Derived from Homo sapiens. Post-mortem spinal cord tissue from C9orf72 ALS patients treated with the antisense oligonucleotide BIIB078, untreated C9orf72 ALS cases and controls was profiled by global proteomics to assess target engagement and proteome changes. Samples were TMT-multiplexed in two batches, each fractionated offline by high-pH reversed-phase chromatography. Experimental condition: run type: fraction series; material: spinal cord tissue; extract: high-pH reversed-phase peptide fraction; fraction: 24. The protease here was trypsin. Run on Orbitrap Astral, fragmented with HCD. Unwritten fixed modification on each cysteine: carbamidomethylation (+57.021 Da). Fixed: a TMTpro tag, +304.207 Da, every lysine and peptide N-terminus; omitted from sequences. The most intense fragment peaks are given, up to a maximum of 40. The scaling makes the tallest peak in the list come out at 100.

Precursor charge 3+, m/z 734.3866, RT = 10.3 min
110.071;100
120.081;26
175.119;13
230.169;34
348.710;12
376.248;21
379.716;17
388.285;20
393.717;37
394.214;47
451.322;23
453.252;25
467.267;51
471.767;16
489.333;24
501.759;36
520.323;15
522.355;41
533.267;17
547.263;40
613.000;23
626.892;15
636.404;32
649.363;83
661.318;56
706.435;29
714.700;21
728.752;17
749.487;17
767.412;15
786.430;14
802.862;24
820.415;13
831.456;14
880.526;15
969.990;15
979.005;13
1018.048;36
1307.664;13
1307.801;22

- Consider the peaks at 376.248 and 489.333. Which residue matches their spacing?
  gap=113.085; residue=leucine or isoleucine (L/I); residue mass=113.084

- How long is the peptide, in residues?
  13 amino acid residues.

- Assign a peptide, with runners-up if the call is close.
  #1 ALCHFCIDMLNAK: 99%

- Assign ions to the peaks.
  [(110.071, "H immonium"), (649.363, "b3"), (661.318, "b8++"), (522.355, "y2"), (547.263, "b6++"), (393.717, "b4++"), (636.404, "y3"), (120.081, "F immonium"), (489.333, "b2"), (451.322, "y1"), (376.248, "b1"), (749.487, "y4"), (880.526, "y5"), (786.430, "b4")]

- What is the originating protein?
  Alpha-soluble NSF attachment protein (NAPA, P54920), residues 210 to 222.

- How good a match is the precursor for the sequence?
  m/z calculated: 734.3890. Resulting error: -3.3 ppm.

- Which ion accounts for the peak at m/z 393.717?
  The ion at m/z 393.717 is b4++, corresponding to the first 4 residues (ALCH), charge 2+.

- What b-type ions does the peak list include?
  b1, b2, b3, b4, b6 and b8.